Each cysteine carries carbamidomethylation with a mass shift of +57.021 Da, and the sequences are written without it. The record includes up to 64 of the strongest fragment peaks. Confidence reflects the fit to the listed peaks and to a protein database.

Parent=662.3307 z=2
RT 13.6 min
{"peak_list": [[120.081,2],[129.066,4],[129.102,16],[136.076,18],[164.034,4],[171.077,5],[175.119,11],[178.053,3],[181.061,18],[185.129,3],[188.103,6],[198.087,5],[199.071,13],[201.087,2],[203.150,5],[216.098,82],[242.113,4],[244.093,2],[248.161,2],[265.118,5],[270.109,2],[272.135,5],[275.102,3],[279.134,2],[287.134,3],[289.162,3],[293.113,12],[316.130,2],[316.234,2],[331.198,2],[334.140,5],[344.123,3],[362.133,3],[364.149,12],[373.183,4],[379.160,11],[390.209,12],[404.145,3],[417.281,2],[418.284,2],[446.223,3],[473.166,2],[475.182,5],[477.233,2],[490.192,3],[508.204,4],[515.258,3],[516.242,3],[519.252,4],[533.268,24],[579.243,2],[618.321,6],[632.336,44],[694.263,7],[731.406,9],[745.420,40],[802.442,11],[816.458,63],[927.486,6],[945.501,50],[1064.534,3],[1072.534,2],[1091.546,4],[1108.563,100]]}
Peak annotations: y1+ +R at 175.12, y2+ +N at 289.16, y3+ +T at 390.21, y4+ +E[+14.0157] at 533.27, y5+ +V at 632.34, y6+ +L at 745.42, y7+ +A at 816.46, y8+ +E at 945.50, y9+ +Y at 1108.56, b2+ +SQ at 216.10, b3+ +Y at 379.16, b4+ +E at 508.20, b5+ +A at 579.24, y2-NH3+ at 272.14, y3-NH3+ at 373.18, y4-H2O+ at 515.26, y4-NH3+ at 516.24, y8-H2O+ at 927.49, y9-NH3+ at 1091.55, b2-H2O+ at 198.09, b2-NH3+ at 199.07, b3-NH3+ at 362.13, b4-H2O+ at 490.19, a2+ at 188.10, int AL at 185.13, int EA at 201.09, int YE-CO at 265.12, int YE-H2O at 275.10, int YE at 293.11, int YEA at 364.15, int YEAL at 477.23, immonium Y at 136.08
Peptide: SQYEALVE[+14.0157]TNR
Conf.: 0.90
Could also be: nothing close
Modifications: methylation on E8; Theoretical neutral mass: 1322.6466 Da; Mass error: +0.2 ppm; Matched intensity: 79%; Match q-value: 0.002; Precursor neutral mass: 1322.647 Da

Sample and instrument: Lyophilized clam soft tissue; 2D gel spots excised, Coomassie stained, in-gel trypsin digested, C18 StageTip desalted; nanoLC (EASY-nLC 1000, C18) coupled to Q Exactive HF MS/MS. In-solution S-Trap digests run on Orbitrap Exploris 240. The digestion used trypsin. Measured on Orbitrap Exploris 240.